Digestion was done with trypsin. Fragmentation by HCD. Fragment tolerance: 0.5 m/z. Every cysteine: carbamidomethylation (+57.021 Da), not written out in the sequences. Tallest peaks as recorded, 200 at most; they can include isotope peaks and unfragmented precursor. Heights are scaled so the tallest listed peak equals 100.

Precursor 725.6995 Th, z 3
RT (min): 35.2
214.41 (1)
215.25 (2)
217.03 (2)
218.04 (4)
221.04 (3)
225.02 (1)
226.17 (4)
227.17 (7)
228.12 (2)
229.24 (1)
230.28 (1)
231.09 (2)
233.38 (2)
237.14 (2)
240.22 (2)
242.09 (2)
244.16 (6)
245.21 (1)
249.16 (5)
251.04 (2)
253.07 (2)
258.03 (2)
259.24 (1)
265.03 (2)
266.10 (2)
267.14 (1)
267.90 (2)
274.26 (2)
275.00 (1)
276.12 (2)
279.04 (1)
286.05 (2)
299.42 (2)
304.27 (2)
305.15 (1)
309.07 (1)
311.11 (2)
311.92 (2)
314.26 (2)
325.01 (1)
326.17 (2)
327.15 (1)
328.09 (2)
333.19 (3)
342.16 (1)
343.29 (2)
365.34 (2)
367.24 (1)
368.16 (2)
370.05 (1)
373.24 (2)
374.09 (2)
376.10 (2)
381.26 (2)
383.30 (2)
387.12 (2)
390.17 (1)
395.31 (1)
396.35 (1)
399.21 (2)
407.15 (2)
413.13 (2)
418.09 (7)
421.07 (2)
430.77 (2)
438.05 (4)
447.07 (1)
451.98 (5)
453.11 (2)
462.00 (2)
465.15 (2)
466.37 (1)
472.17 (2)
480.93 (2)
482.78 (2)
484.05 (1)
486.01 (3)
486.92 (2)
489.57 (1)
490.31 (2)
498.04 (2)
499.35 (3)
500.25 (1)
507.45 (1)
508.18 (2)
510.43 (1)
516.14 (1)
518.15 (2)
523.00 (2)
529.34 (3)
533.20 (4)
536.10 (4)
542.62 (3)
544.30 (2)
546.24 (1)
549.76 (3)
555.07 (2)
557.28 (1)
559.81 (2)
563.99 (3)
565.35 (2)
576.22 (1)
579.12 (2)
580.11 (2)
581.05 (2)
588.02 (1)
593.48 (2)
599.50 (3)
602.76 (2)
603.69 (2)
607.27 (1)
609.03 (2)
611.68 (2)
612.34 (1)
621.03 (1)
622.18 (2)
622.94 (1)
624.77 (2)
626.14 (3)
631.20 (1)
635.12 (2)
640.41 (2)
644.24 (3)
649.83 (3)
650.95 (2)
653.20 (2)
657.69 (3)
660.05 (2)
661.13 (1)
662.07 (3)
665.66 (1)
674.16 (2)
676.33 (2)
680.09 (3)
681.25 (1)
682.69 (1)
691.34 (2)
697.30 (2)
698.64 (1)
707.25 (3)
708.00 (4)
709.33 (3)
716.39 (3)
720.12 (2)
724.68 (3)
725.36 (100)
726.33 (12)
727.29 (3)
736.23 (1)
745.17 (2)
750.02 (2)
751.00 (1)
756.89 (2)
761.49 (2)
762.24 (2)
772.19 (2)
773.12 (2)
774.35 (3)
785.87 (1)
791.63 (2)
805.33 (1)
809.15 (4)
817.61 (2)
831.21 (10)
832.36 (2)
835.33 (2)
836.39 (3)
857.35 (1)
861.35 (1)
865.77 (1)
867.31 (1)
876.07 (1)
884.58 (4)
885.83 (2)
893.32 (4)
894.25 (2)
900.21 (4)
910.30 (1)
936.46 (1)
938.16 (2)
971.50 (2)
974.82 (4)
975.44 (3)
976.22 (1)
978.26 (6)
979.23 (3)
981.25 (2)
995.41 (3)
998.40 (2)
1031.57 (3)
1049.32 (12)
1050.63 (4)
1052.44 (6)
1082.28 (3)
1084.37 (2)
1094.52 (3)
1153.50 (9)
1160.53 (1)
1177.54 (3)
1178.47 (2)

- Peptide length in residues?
  A total of 18 residues.

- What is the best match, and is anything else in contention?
  ILYDKEVHQAFGLQDNER
Confidence: 99%

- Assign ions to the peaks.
  * 227.17 = b2
* 390.17 = b3
* 418.09 = y3
* 533.20 = y4
* 762.24 = b6
* 774.35 = y6
* 831.21 = y7
* 832.36 = y7 13C
* 861.35 = b7
* 893.32 = y15^2
* 974.82 = y16^2
* 978.26 = y8
* 979.23 = y8 13C
* 998.40 = b8
* 1031.57 = y17^2
* 1049.32 = y9

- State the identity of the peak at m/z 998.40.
  At m/z 998.40 the ion is b8, which denotes the first 8 residues (ILYDKEVH), charge 1+.

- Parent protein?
  Putative NAD(P)H nitroreductase YfhC (yfhC, O31571), residues 148 to 165.

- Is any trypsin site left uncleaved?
  1, on the C-terminal side of K5.

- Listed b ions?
  b2, b3, b6, b7 and b8.